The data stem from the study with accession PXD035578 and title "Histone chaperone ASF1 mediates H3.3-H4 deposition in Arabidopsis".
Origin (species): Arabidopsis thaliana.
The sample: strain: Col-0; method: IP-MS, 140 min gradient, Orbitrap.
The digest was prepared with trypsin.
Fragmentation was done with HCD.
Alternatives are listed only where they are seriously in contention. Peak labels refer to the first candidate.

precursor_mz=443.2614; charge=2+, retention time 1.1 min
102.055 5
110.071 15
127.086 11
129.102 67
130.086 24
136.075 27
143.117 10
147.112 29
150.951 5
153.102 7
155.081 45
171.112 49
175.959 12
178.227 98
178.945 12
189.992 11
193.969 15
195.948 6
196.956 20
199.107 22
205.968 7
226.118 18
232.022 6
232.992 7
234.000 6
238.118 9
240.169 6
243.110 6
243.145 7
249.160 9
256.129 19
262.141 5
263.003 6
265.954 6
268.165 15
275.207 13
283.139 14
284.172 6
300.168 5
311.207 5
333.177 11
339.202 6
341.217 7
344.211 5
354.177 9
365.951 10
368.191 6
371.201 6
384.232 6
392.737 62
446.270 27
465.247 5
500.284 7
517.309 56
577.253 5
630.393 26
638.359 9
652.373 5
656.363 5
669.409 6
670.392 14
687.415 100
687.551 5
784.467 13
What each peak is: 147.112 (y1 +K) | 275.207 (y2 +K) | 446.270 (y4 +GN) | 517.309 (y5 +A) | 630.393 (y6 +L) | 687.415 (y7 +G) | 344.211 (y7++) | 784.467 (y8 +P) | 392.737 (y8++) | 199.107 (b2 +TP) | 256.129 (b3 +G) | 129.102 (y1-H2O) | 130.086 (y1-NH3) | 500.284 (y5-NH3) | 670.392 (y7-NH3) | 238.118 (b3-H2O) | 171.112 (a2) | 127.086 (PG-CO internal) | 155.081 (PG internal) | 243.110 (AGN internal) | 243.145 (NK internal) | 268.165 (PGL internal) | 300.168 (GNK internal) | 339.202 (PGLA internal) | 371.201 (AGNK internal)
Peptide: TPGLAGNKK (secure)
Modified residues: none | Calculated monoisotopic mass: 884.5080 Da | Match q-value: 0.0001